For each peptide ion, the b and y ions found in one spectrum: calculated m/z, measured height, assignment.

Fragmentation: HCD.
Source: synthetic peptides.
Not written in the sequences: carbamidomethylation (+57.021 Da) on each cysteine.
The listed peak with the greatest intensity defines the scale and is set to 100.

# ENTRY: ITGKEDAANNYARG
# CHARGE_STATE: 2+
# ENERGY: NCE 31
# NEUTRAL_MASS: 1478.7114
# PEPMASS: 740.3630
          mz       Height   annotation
--------------------------------------
     215.139           20          b2+
     232.140            4          y2+
     303.178           12          y3+
     400.255           12          b4+
     466.241            8          y4+
     529.298           20          b5+
     580.284            8          y5+
     604.786           32        y11++
     624.796            8        b12++
     633.297          100        y12++
     644.325           12          b6+
     683.821          100        y13++
     694.327           28          y6+
     702.847            4        b13++
     715.362            8          b7+
     765.364           36          y7+
     786.399            4          b8+
     836.401           44          y8+
     951.428           56          y9+
    1080.470           84         y10+
    1208.565            4         y11+
    1265.587           32         y12+
    1366.635            4         y13+
$$$$

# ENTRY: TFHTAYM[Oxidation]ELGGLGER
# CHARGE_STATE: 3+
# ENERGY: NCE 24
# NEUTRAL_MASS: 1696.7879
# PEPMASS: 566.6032
          mz       Height   annotation
--------------------------------------
     175.119            1          y1+
     294.659            2         y6++
     351.201            4         y7++
     361.183           12          y3+
     386.182            1          b3+
     434.687           10         b7++
     474.267            4          y4+
     489.240            2         y9++
     499.208           32         b8++
     531.289           16          y5+
     555.750            9         b9++
     558.267            2          b5+
     570.771            1        y10++
     584.261            3        b10++
     588.310          100          y6+
     612.771            3        b11++
     701.394           12          y7+
     721.330            8          b6+
     830.437           11          y8+
     868.366            6          b7+
     997.408           35          b8+
    1110.492            1          b9+
    1224.535            2         b11+
$$$$

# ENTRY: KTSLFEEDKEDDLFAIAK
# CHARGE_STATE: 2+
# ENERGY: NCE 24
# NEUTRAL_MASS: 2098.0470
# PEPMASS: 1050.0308
          mz       Height   annotation
--------------------------------------
     218.150           18          y2+
     331.234           20          y3+
     402.271           18          y4+
     430.266           11          b4+
     549.340           12          y5+
     577.334           13          b5+
     662.424           29          y6+
     706.377           12          b6+
     775.865            6        b13++
     777.451           17          y7+
     835.420           16          b7+
     849.399           52        b14++
     884.917           60        b15++
     935.459           44        y16++
     941.459          100        b16++
     950.447           55          b8+
     976.978           89        b17++
     985.983           62        y17++
    1021.520           68          y9+
    1078.542           21          b9+
    1207.584           11         b10+
    1264.642           15         y11+
    1322.611           19         b11+
    1393.685           13         y12+
    1437.638           27         b12+
    1522.727           17         y13+
    1550.722           10         b13+
    1669.796           12         y14+
    1697.791           18         b14+
    1768.828           13         b15+
    1881.912           13         b16+
$$$$